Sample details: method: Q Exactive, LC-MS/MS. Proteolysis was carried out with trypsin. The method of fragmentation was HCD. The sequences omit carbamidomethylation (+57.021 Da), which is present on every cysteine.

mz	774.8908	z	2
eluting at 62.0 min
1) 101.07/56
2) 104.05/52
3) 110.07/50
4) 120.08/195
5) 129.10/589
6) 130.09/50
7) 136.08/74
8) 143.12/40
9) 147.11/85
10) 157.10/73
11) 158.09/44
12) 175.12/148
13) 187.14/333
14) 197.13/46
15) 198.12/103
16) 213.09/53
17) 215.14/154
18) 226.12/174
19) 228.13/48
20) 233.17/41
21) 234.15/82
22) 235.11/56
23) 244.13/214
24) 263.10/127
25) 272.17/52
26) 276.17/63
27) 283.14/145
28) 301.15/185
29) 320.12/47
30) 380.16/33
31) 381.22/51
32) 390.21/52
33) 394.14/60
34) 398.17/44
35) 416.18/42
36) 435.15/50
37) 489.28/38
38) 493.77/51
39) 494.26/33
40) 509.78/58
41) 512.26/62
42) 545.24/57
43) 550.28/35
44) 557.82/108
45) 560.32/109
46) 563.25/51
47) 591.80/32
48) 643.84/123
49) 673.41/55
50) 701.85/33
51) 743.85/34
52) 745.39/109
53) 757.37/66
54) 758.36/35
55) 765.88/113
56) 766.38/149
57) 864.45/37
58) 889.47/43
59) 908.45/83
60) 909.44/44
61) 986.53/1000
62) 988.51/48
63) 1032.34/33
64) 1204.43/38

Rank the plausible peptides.
FDGN(deam)KPDTLGLNTR
Assignment confidence: firm

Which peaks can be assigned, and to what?
120.08 imm. F | 158.09 y1-NH3 | 175.12 y1 | 187.14 internal TL-CO | 197.13 internal TL-H2O | 213.09 internal PD | 215.14 internal TL | 228.13 internal LN | 235.11 a2 | 244.13 internal N(deam)K | 263.10 b2 | 276.17 y2 | 301.15 internal GN(deam)K | 320.12 b3 | 390.21 y3 | 416.18 internal DGN(deam)K | 435.15 b4 | 493.77 y9++ | 545.24 b5-H2O | 557.82 y10++ | 560.32 y5 | 563.25 b5 | 643.84 y12++ | 673.41 y6 | 765.88 p-H2O++ | 766.38 p-NH3++ | 986.53 y9

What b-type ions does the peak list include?
b2, b3, b4 and b5.

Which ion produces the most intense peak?
The annotation at m/z 986.53 is y9, which stands for the last 9 residues (PDTLGLNTR), charge 1+.

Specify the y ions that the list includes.
y1, y2, y3, y5, y6, y9, y10 and y12.